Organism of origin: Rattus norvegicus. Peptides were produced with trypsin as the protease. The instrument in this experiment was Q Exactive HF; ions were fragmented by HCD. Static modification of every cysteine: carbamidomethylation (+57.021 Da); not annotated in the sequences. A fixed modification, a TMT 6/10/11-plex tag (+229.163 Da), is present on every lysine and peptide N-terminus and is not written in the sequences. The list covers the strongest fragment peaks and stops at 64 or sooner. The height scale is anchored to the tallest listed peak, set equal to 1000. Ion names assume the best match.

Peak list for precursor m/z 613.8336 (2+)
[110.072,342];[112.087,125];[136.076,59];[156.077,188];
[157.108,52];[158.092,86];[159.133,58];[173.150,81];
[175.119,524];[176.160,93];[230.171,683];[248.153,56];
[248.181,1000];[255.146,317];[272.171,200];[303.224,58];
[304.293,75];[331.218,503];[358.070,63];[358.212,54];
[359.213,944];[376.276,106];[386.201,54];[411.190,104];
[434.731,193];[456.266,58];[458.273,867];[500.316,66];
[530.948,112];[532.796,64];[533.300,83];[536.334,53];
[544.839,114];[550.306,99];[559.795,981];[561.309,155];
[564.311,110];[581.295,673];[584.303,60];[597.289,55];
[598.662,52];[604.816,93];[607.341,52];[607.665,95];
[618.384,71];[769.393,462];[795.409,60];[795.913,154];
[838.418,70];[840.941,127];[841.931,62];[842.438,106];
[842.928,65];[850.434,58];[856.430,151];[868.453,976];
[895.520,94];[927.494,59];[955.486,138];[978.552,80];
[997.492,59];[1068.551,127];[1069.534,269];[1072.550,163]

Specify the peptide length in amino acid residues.
Residues: 9.

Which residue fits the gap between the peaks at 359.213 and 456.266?
For a gap of 97.053, the match is proline (P), with residue mass 97.053.

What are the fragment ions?
175.119 → y1
272.171 → y2
458.273 → y4
386.201 → y7++
868.453 → y8
434.731 → y8++
359.213 → b1
456.266 → b2
769.393 → b5
856.430 → b6
955.486 → b7
157.108 → y1-H2O
158.092 → y1-NH3
255.146 → y2-NH3
850.434 → y8-H2O
838.418 → b6-H2O
331.218 → a1
927.494 → a7
411.190 → int(PPTD)
597.289 → int(PPTDSV)
112.087 → R-NH3 immonium
230.171 → whole tag

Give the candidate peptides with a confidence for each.
EPPTDSVPR, near certain, 98%

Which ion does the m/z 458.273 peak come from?
What appears at m/z 458.273 is y4, namely the last 4 residues (SVPR), charge 1+.

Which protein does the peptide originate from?
ATP-dependent RNA helicase (Ddx10, D3ZBY5), residues 610 to 618.